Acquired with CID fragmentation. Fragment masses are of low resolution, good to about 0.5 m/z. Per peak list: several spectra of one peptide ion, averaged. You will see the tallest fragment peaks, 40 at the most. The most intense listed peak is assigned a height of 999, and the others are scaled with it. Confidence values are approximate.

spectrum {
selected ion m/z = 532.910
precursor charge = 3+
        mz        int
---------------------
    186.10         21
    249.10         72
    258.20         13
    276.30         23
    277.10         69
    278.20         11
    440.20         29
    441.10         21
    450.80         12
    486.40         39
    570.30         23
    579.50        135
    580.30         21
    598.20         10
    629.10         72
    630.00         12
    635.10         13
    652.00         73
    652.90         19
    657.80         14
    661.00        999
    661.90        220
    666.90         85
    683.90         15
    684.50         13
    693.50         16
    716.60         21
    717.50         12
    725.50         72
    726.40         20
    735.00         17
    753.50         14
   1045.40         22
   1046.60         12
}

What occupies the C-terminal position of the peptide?
That is lysine (K).

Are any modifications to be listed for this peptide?
Affirmative: oxidation on M6.

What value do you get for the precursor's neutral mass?
By the relation M = (m/z − 1.00728) × 3, M is 1595.708 Da.

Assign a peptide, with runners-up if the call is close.
FEYWAM(+15.99)PHKDEK - 99%

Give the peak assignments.
y2 (276.30) | y6 (753.50) | y8^2 (486.40) | y9^2 (579.50) | y10^2 (661.00) | y11^2 (725.50) | b2 (277.10) | b3 (440.20) | y9-18^2 (570.30) | y10-18^2 (652.00) | a2 (249.10)

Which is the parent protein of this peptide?
Protein/nucleic acid deglycase 1 (hchA, P31658), residues 104 to 115.

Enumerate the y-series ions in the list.
y2, y6, y8, y9, y10 and y11.

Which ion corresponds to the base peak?
m/z 661.00 is labelled y10^2, which refers to the last 10 residues (YWAMPHKDEK), charge 2+.